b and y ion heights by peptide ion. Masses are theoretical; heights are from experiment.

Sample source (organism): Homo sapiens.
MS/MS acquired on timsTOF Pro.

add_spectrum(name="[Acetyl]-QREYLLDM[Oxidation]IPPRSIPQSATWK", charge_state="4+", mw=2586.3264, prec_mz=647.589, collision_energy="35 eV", mzs=np.array([885.964, 814.435, 707.855, 659.329, 587.322, 423.229, 333.192]), intensities=np.array([55, 67, 100, 27, 73, 36, 53]), annotation=["b14^2", "y14^2", "b11^2", "b10^2", "y10^2", "b6^2", "y2"])

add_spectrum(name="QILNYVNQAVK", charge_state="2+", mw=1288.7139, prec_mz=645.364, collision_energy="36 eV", mzs=np.array([1048.579, 935.495, 821.452, 658.388, 632.340, 559.320, 469.277, 445.277]), intensities=np.array([14, 53, 40, 40, 54, 50, 100, 60]), annotation=["y9", "y8", "y7", "y6", "b5", "y5", "b4", "y4"])

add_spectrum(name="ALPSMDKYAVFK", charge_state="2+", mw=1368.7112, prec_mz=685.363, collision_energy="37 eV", mzs=np.array([1185.597, 1088.544, 1001.512, 977.476, 870.472, 755.445, 743.376, 627.350, 500.254, 464.287, 294.181]), intensities=np.array([50, 50, 19, 36, 57, 79, 100, 45, 9, 43, 46]), annotation=["y10", "y9", "y8", "b9", "y7", "y6", "b7", "y5", "b5", "y4", "y2"])

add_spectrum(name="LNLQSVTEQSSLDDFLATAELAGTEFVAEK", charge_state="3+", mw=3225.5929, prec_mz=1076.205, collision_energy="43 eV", mzs=np.array([1530.728, 1365.690, 1264.642, 1193.605, 1064.562, 1064.028, 1013.526, 951.478, 880.441, 823.420, 756.425, 722.372, 655.377, 593.329, 556.309, 469.277, 446.261, 347.193]), intensities=np.array([37, 37, 39, 38, 36, 73, 49, 63, 90, 28, 65, 37, 67, 82, 62, 71, 36, 100]), annotation=["b14", "y13", "y12", "y11", "y10", "y20^2", "b9", "y9", "y8", "y7", "b7", "y6", "b6", "y5", "b5", "b4", "y4", "y3"])